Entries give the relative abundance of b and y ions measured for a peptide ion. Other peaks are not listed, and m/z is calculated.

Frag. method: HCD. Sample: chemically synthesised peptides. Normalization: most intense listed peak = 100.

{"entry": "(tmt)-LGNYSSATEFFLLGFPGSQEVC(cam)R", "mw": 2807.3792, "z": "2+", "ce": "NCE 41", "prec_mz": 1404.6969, "ions": [[175.119, 50, "y1"], [335.150, 17, "y2"], [343.254, 80, "b1"], [400.276, 46, "b2"], [434.218, 39, "y3"], [514.319, 100, "b3"], [563.261, 10, "y4"], [677.382, 43, "b4"], [691.319, 8, "y5"], [764.414, 50, "b5"], [778.351, 11, "y6"], [835.373, 10, "y7"], [851.446, 43, "b6"], [922.483, 36, "b7"], [932.425, 69, "y8"], [1023.531, 21, "b8"], [1079.494, 12, "y9"], [1136.515, 42, "y10"], [1152.573, 44, "b9"], [1249.599, 10, "y11"], [1299.642, 19, "b10"], [1362.683, 15, "y12"], [1446.710, 14, "b11"]]}

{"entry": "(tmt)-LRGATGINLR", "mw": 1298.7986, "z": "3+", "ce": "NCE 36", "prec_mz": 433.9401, "ions": [[175.119, 91, "y1"], [250.181, 16, "b2++"], [278.692, 4, "b3++"], [288.203, 12, "y2"], [343.254, 14, "b1"], [364.734, 2, "b5++"], [393.245, 48, "b6++"], [402.246, 47, "y3"], [449.787, 36, "b7++"], [479.283, 3, "y9++"], [506.809, 90, "b8++"], [515.330, 19, "y4"], [563.351, 15, "b9++"], [572.352, 100, "y5"], [673.399, 32, "y6"], [744.436, 9, "y7"], [785.483, 20, "b6"], [801.458, 30, "y8"], [898.567, 8, "b7"], [1012.610, 14, "b8"]]}

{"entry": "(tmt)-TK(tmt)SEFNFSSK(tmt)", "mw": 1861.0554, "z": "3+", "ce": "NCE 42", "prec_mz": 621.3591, "ions": [[331.218, 23, "b1"], [344.742, 14, "b2++"], [376.276, 58, "y1"], [388.258, 18, "b3++"], [452.779, 98, "b4++"], [463.308, 67, "y2"], [526.313, 32, "b5++"], [550.340, 96, "y3"], [583.335, 100, "b6++"], [656.869, 14, "b7++"], [688.476, 8, "b2"], [697.408, 40, "y4"], [700.385, 9, "b8++"], [743.901, 3, "b9++"], [766.430, 7, "y9++"], [775.508, 3, "b3"], [811.451, 23, "y5"], [904.550, 13, "b4"], [958.520, 16, "y6"], [1051.619, 5, "b5"], [1087.562, 5, "y7"], [1165.662, 12, "b6"], [1174.594, 7, "y8"], [1312.730, 2, "b7"]]}

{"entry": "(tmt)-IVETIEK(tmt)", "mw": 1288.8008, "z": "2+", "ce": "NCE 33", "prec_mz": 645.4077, "ions": [[343.254, 95, "b1"], [376.276, 73, "y1"], [442.323, 41, "b2"], [505.318, 28, "y2"], [571.365, 43, "b3"], [618.402, 25, "y3"], [672.413, 28, "b4"], [719.450, 46, "y4"], [785.497, 15, "b5"], [848.493, 46, "y5"], [914.540, 32, "b6"], [947.561, 100, "y6"]]}